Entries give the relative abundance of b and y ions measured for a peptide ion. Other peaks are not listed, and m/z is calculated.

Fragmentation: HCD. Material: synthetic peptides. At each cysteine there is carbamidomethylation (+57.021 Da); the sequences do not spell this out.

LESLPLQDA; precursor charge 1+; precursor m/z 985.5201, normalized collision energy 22
-----
- 330.166 ... 1 b3
- 333.140 ... 3 y3
- 443.250 ... 2 b4
- 540.303 ... 2 b5
- 543.277 ... 100 y5
- 653.387 ... 5 b6
- 656.361 ... 5 y6
- 743.393 ... 5 y7
- 781.445 ... 7 b7
- 896.472 ... 7 b8
-----

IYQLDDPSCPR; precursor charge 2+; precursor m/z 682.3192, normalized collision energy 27
-----
- 272.172 ... 16 y2
- 277.155 ... 27 b2
- 308.647 ... 7 y5++
- 366.161 ... 2 y6++
- 405.213 ... 50 b3
- 432.202 ... 6 y3
- 518.297 ... 6 b4
- 519.234 ... 4 y4
- 544.245 ... 18 y9++
- 616.287 ... 100 y5
- 625.777 ... 12 y10++
- 633.324 ... 4 b5
- 731.314 ... 31 y6
- 748.351 ... 5 b6
- 846.341 ... 66 y7
- 959.425 ... 77 y8
- 1087.484 ... 40 y9
- 1092.467 ... 2 b9
- 1250.547 ... 5 y10
-----

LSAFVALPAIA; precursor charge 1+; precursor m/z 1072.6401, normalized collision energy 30
-----
- 201.123 ... 5 b2
- 203.139 ... 12 y2
- 272.160 ... 10 b3
- 371.229 ... 83 y4
- 419.229 ... 16 b4
- 484.313 ... 27 y5
- 518.297 ... 21 b5
- 555.350 ... 12 y6
- 589.334 ... 100 b6
- 702.419 ... 21 b7
- 799.471 ... 5 b8
- 870.508 ... 12 b9
-----

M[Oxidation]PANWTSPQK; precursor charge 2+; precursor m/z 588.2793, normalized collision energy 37
-----
- 147.113 ... 25 y1
- 245.095 ... 26 b2
- 275.171 ... 12 y2
- 316.133 ... 15 b3
- 372.224 ... 100 y3
- 430.175 ... 7 b4
- 459.256 ... 38 y4
- 514.762 ... 7 y9++
- 560.304 ... 28 y5
- 616.255 ... 3 b5
- 746.383 ... 21 y6
- 804.334 ... 2 b7
- 860.426 ... 30 y7
- 931.463 ... 25 y8
- 1028.516 ... 12 y9
-----

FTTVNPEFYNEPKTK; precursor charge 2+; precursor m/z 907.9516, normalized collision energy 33
-----
- 147.113 ... 2 y1
- 248.160 ... 13 y2
- 249.123 ... 16 b2
- 350.171 ... 11 b3
- 376.255 ... 2 y3
- 449.239 ... 2 b4
- 473.308 ... 68 y4
- 563.282 ... 2 b5
- 578.288 ... 1 y9++
- 602.351 ... 7 y5
- 626.814 ... 18 y10++
- 683.836 ... 5 y11++
- 716.394 ... 17 y6
- 784.375 ... 2 b13++
- 879.457 ... 24 y7
- 1026.526 ... 26 y8
- 1155.568 ... 13 y9
- 1252.621 ... 100 y10
- 1366.664 ... 36 y11
- 1465.732 ... 5 y12
- 1566.780 ... 2 y13
-----

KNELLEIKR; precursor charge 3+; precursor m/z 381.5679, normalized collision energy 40
-----
- 152.111 ... 1 y2++
- 175.119 ... 100 y1
- 208.653 ... 8 y3++
- 243.140 ... 14 b4++
- 303.214 ... 57 y2
- 329.716 ... 5 y5++
- 372.188 ... 17 b3
- 386.258 ... 1 y6++
- 416.298 ... 53 y3
- 485.272 ... 10 b4
- 545.341 ... 55 y4
- 598.356 ... 2 b5
- 658.425 ... 30 y5
- 771.509 ... 12 y6
- 900.551 ... 1 y7
-----

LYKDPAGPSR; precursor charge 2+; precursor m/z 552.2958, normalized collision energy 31
-----
- 175.119 ... 2 y1
- 277.155 ... 6 b2
- 292.661 ... 4 y6++
- 359.204 ... 1 y3
- 405.250 ... 2 b3
- 414.222 ... 31 y8++
- 416.225 ... 4 y4
- 487.262 ... 3 y5
- 495.754 ... 12 y9++
- 520.277 ... 24 b4
- 584.315 ... 100 y6
- 699.342 ... 34 y7
- 827.437 ... 23 y8
- 990.500 ... 2 y9
-----

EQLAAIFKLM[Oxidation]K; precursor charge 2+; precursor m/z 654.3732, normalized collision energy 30
-----
- 147.113 ... 13 y1
- 258.108 ... 100 b2
- 294.148 ... 16 y2
- 371.193 ... 32 b3
- 398.243 ... 4 y6++
- 407.232 ... 18 y3
- 433.762 ... 8 y7++
- 442.230 ... 13 b4
- 469.281 ... 13 y8++
- 513.267 ... 15 b5
- 525.823 ... 21 y9++
- 535.327 ... 22 y4
- 589.852 ... 6 y10++
- 626.351 ... 8 b6
- 682.396 ... 59 y5
- 795.480 ... 55 y6
- 866.517 ... 72 y7
- 937.554 ... 81 y8
- 1014.598 ... 11 b9
- 1050.638 ... 55 y9
- 1161.634 ... 4 b10
-----

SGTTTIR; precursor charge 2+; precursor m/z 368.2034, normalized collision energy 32
-----
- 145.061 ... 29 b2
- 175.119 ... 47 y1
- 245.653 ... 3 y4++
- 246.108 ... 7 b3
- 288.203 ... 26 y2
- 389.251 ... 95 y3
- 490.298 ... 100 y4
- 591.346 ... 44 y5
- 648.367 ... 31 y6
-----

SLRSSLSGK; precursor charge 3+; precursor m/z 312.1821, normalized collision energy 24
-----
- 146.087 ... 4 y3++
- 147.113 ... 34 y1
- 179.116 ... 3 b3++
- 201.123 ... 11 b2
- 202.629 ... 4 y4++
- 204.134 ... 28 y2
- 222.632 ... 2 b4++
- 246.145 ... 2 y5++
- 266.148 ... 4 b5++
- 291.166 ... 100 y3
- 357.224 ... 8 b3
- 367.711 ... 56 y7++
- 404.250 ... 23 y4
- 424.253 ... 51 y8++
- 444.257 ... 9 b4
- 491.282 ... 5 y5
- 531.289 ... 69 b5
- 578.314 ... 3 y6
- 644.373 ... 10 b6
-----